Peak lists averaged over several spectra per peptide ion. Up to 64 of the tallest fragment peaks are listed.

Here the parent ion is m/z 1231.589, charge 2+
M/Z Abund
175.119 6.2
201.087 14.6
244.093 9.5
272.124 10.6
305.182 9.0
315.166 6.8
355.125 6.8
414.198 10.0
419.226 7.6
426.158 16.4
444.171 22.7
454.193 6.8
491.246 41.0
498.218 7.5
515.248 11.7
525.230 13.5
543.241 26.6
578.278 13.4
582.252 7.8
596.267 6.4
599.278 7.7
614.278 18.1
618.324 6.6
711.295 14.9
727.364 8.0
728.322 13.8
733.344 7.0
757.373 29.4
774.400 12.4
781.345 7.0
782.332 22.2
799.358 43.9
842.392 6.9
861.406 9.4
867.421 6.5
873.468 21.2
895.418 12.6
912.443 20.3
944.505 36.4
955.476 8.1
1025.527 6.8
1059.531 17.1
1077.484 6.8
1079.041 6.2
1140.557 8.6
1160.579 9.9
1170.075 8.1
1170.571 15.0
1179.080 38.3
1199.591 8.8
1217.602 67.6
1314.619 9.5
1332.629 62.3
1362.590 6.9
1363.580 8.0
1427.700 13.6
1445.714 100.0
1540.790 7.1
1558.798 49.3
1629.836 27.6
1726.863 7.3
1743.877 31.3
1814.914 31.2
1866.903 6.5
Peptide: AEAGDVANAILDGTDAVMLSGESAKG
Est. probability: 85%
Also possible: something else [15%]
Modified residues: none
Formula: C101H168N28O41S
Theoretical neutral mass: 2461.1642 Da
Source protein: Pyruvate kinase I (pykF, P0AD61)
Position in protein: 293-318
Organism: Escherichia coli
Residues the ladder does not order: A1-E2, G4-D5, G13-G21, E22-G26
Identified fragments: {"b2": 201.087, "internal AGD": 244.093, "b3": 272.124, "b5-H2O": 426.158, "b5": 444.171, "y5": 491.246, "a6": 515.248, "b6-H2O": 525.230, "b6": 543.241, "b7-H2O": 596.267, "b7": 614.278, "b8-NH3": 711.295, "b8": 728.322, "b9-H2O": 781.345, "b9-NH3": 782.332, "b9": 799.358, "y9-H2O": 861.406, "b10-NH3": 895.418, "b10": 912.443, "b11": 1025.527, "b12": 1140.557}

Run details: Taxon: Escherichia coli. Fragmentation was carried out by HCD.